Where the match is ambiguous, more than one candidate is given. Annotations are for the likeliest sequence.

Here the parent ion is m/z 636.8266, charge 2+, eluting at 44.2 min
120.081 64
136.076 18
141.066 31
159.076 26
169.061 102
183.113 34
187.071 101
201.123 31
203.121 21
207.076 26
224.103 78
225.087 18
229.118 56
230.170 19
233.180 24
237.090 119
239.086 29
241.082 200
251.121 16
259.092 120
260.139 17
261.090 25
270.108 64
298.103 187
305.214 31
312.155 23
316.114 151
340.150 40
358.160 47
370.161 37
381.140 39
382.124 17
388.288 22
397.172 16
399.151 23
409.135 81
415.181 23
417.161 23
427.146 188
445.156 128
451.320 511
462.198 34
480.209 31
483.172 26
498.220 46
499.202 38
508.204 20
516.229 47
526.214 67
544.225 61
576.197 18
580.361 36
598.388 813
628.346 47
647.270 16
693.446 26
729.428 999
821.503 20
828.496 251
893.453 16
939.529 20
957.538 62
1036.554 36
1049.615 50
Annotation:
120.08 → Imm-F
159.08 → a2+
169.06 → b2-H2O+
187.07 → b2+
201.12 → int EV-CO
229.12 → int EV
241.08 → int EE-H2O
259.09 → int EE
298.10 → b3-H2O+
305.21 → intact tag
316.11 → b3+
340.15 → int EEV-H2O
358.16 → int EEV
415.18 → int GEEV
417.16 → a4+
427.15 → b4-H2O+
445.16 → b4+
451.32 → y1+
516.23 → a5+
526.21 → b5-H2O+
544.23 → b5+
598.39 → y2+
729.43 → y3+
828.50 → y4+
939.53 → y5-H2O+
957.54 → y5+
Suggested sequence: EGEEVMFK(+304.21) (99%)
Modifications: a TMTpro tag on K8 | Elemental formula: C50[13C]7H90N10[15N]2O18S | Calculated mass: 1271.6392 Da | Mass error: -0.5 ppm | Bond coverage: 6 of 7 | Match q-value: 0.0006 | Protein: Cytoplasmic dynein 1 heavy chain 1 (Dync1h1, Q9JHU4) | Residues: 1678-1685 | Organism: Mus musculus | Order not fixed by the main ion series: E1-G2

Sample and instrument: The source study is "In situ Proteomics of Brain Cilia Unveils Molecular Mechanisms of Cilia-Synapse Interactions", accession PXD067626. The sample was prepared from Mus musculus. The sample: extract: streptavidin-enriched biotinylated proteins; fraction: fraction 2. Protein cleavage by trypsin. The peptide ions were fragmented by HCD.